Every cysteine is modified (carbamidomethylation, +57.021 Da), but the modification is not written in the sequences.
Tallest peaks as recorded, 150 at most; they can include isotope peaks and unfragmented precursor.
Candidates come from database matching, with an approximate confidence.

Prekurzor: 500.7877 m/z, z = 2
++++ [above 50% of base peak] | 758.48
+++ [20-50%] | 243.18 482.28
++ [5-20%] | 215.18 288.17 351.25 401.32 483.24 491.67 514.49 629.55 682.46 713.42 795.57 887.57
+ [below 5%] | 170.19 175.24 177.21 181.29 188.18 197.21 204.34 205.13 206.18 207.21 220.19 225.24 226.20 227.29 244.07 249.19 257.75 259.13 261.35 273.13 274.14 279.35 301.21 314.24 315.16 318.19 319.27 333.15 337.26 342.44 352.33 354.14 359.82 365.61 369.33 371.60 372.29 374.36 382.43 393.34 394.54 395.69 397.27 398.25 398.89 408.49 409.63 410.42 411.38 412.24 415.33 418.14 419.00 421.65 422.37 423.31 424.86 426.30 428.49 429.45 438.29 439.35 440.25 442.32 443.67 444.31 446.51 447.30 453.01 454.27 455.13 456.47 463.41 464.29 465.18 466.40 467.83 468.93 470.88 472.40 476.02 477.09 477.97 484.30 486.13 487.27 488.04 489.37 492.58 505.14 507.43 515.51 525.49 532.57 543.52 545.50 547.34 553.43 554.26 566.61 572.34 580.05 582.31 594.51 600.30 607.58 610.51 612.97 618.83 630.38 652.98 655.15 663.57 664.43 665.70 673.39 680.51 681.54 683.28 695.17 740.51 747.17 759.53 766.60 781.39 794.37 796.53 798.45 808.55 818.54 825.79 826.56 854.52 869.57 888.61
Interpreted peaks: {"175.24": "y1", "288.17": "y2", "401.32": "y3", "514.49": "y4", "629.55": "y5", "758.48": "y6", "887.57": "y7", "243.18": "b2", "372.29": "b3", "487.27": "b4", "600.30": "b5", "713.42": "b6", "826.56": "b7", "215.18": "a2", "491.67": "prec-18^2", "515.51": "y4 M+1", "630.38": "y5 M+1", "759.53": "y6 M+1", "888.61": "y7 M+1"}
Best match: IEEDLLLR (near certain)
Modified residues: none
Monoisotopic mass: 999.5601 Da
Precursor error: +0.8 ppm
Cleavages seen: 7 of 7
Protein match: Cu(2+) suppressing and bleomycin sensitive protein 1 (CUB1, Q08977)
Organism: Saccharomyces cerevisiae
Neutral mass: 999.561 Da

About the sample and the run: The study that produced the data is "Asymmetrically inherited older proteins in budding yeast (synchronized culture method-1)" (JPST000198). In terms of species, the sample is from Saccharomyces cerevisiae. Experimental condition: material: mother cells; treatment: alpha-factor synchronization; time: one cell cycle after G1 release; fraction: fraction 2. The protease used was trypsin. For these measurements the instrument was LTQ Orbitrap. Expect fragment mass errors of up to 0.5 m/z.